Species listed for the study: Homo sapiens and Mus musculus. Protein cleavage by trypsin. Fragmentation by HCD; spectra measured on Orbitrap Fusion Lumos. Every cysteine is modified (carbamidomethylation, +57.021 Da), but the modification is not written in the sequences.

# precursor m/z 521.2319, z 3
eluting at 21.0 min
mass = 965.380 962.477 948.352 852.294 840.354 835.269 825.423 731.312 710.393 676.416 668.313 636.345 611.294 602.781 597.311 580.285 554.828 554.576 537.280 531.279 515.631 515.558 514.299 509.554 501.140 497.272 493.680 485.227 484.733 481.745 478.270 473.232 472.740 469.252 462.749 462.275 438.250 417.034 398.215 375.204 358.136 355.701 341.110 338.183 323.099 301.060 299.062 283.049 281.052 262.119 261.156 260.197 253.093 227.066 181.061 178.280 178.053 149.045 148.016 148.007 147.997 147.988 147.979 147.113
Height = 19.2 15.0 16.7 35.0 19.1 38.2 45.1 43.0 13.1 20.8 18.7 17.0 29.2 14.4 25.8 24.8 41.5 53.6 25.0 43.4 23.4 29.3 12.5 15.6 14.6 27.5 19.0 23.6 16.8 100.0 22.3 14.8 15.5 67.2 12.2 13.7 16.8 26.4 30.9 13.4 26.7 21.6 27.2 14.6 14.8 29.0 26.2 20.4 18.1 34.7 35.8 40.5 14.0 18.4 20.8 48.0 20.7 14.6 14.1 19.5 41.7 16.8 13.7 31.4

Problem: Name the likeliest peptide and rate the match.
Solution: (pyro)-QDNCVHDLQAHNK
Confidence: near certain

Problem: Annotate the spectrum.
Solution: [(147.113, "y1"), (261.156, "y2"), (398.215, "y3"), (469.252, "y4"), (597.311, "y5"), (710.393, "y6"), (355.701, "y6^2"), (825.423, "y7"), (962.477, "y8"), (481.745, "y8^2"), (531.279, "y9^2"), (611.294, "y10^2"), (668.313, "y11^2"), (227.066, "b2"), (341.110, "b3"), (501.140, "b4"), (852.294, "b7"), (965.380, "b8"), (580.285, "y5-NH3"), (472.740, "y8-H2O^2"), (473.232, "y8-NH3^2"), (602.781, "y10-NH3^2"), (323.099, "b3-H2O"), (835.269, "b7-NH3"), (948.352, "b8-NH3"), (515.558, "prec-NH3^3"), (253.093, "int(HD)")]

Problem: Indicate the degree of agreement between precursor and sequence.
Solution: The expected m/z is 521.2319, making the error 0.0 ppm.